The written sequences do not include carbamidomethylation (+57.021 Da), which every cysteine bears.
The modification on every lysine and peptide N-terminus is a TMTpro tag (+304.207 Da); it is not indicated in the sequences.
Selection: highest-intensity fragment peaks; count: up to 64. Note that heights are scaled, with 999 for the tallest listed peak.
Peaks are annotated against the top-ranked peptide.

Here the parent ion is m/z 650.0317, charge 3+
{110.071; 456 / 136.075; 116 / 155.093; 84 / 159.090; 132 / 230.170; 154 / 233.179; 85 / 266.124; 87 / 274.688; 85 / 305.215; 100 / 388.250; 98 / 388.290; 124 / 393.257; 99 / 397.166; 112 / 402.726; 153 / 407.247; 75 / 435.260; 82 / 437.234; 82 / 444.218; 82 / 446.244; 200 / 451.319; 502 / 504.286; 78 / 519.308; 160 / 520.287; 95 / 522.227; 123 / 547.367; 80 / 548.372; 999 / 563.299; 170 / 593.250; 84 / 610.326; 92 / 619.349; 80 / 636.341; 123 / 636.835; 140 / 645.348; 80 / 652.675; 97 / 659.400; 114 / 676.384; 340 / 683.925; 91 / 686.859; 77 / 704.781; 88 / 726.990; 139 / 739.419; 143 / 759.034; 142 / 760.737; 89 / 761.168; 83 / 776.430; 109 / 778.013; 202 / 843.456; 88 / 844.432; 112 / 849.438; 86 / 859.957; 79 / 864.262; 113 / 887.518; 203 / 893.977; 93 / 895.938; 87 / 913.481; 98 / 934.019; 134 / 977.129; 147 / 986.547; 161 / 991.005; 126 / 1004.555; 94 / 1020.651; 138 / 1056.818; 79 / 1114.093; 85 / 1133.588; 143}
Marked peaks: [(110.071, "immonium H"), (274.688, "y2^2"), (305.215, "cleaved tag"), (397.166, "internal MHQ"), (407.247, "y4^2"), (451.319, "y1"), (548.372, "y2"), (563.299, "b2"), (636.835, "b8^2"), (659.400, "y3-17"), (676.384, "b3"), (986.547, "b6-18"), (1004.555, "b6")]
Proposed peptides:
1. EELQSLMHQPK [firm, 99%]
Formula: C73[13C]14H144N18[15N]4O25S
Theoretical neutral mass: 1947.0745 Da
Precursor mass error: -0.6 ppm
Share of listed intensity explained: 37%
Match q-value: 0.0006
From protein: Pre-B-cell leukemia transcription factor-interacting protein 1 (PBXIP1, Q96AQ6)
Species: Homo sapiens
Neutral mass: 1947.073 Da
Order not fixed by the main ion series: E1-E2, Q4-L6

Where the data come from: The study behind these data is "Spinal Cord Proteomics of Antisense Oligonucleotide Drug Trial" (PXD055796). This sample is of Homo sapiens origin. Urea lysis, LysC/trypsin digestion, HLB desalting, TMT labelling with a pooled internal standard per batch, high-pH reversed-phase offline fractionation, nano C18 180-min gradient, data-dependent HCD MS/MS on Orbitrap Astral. Peptides were produced with trypsin as the protease. Instrument = Orbitrap Astral; fragmentation = HCD.